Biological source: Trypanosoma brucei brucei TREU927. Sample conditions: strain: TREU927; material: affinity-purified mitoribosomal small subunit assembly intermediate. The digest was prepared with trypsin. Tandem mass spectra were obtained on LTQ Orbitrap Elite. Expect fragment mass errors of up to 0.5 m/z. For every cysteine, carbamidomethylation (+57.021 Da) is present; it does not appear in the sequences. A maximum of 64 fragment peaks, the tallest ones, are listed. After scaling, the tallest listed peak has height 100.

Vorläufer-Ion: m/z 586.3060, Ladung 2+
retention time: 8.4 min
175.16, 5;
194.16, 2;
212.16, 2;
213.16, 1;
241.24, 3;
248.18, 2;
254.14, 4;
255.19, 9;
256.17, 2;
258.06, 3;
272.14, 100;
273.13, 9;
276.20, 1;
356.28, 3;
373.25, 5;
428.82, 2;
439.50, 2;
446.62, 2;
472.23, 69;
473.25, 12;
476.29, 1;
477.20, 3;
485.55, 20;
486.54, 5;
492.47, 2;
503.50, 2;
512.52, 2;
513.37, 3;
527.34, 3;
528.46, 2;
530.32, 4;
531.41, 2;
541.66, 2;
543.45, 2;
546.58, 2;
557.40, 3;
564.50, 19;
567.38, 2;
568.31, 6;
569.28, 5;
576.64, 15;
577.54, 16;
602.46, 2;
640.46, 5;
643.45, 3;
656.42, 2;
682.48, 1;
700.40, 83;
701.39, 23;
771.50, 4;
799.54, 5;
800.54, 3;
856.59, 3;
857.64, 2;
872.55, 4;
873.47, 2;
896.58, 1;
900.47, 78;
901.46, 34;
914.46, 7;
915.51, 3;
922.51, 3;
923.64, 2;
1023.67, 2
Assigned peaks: 175.16 [y1]; 241.24 [b2-NH3]; 254.14 [y2-H2O]; 255.19 [y2-NH3]; 258.06 [b2]; 272.14 [y2]; 356.28 [b3-NH3]; 373.25 [b3]; 472.23 [y4]; 473.25 [y4 isotope]; 557.40 [a5]; 567.38 [b5-H2O]; 568.31 [b5-NH3]; 577.54 [precursor-H2O 2+]; 700.40 [b6]; 701.39 [b6 isotope]; 771.50 [b7]; 799.54 [y7]; 800.54 [y7 isotope]; 872.55 [a8]; 900.47 [b8]; 901.46 [b8 isotope]; 914.46 [y8]; 915.51 [y8 isotope]
Peptide candidates: {"TRDLVDAEPR": 0.99}
Mods: none; Theoretical neutral mass: 1170.5993 Da; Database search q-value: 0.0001; Organism: Trypanosoma brucei; Precursor neutral mass: 1170.597 Da; Order not fixed by the main ion series: T1-R2, L4-D6